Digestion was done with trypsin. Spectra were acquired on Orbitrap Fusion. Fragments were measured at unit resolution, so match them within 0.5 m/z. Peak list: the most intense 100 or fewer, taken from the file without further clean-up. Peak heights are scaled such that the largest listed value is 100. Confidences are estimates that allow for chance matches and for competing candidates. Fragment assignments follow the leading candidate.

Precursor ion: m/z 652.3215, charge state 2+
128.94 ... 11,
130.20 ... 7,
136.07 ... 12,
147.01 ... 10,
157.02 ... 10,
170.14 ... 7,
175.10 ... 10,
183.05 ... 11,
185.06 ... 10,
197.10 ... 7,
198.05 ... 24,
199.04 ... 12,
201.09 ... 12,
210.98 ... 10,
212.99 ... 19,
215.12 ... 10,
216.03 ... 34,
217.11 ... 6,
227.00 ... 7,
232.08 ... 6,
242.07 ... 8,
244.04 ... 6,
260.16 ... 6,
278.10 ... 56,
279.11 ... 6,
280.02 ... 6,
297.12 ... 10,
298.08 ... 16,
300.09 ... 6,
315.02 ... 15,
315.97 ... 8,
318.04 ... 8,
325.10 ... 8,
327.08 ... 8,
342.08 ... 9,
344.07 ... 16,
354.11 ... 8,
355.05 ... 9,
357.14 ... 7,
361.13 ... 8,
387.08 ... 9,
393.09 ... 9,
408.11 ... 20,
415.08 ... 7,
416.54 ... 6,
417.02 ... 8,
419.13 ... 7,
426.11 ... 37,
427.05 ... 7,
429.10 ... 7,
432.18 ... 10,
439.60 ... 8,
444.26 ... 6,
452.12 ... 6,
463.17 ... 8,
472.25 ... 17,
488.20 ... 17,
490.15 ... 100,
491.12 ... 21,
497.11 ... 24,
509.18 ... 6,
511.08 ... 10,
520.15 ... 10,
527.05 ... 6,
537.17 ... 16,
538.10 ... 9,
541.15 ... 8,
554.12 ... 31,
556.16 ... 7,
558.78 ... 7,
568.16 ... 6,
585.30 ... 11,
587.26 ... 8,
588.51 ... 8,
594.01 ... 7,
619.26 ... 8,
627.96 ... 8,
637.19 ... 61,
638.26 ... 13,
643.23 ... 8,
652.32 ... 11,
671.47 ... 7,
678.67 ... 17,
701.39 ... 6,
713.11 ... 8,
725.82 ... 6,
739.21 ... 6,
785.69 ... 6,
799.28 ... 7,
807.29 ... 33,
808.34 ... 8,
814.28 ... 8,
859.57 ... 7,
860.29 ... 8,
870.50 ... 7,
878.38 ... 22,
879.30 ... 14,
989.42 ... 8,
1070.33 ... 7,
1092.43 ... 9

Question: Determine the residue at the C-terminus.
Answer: Lysine [K].

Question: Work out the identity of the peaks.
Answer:
147.01: y1+ +K
278.10: y2+ +M
393.09: y3+ +D
490.15: y4+ +P
637.19: y5+ +F
807.29: y7+ +GI
878.38: y8+ +A
439.60: y8++
210.98: b2+ +[-17.0265]-QV
298.08: b3+ +S
426.11: b4+ +Q
497.11: b5+ +A
554.12: b6+ +G
814.28: b8+ +IF
128.94: y1-H2O+
260.16: y2-H2O+
989.42: y9-NH3+
408.11: b4-H2O+
537.17: b6-NH3+
183.05: a2+
643.23: p-H2O++
427.05: b4+ iso1
491.12: y4+ iso1
638.26: y5+ iso1
808.34: y7+ iso1
879.30: y8+ iso1

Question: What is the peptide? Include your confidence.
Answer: [-17.0265]-QVSQAGIFPDMK
Match confidence: 99%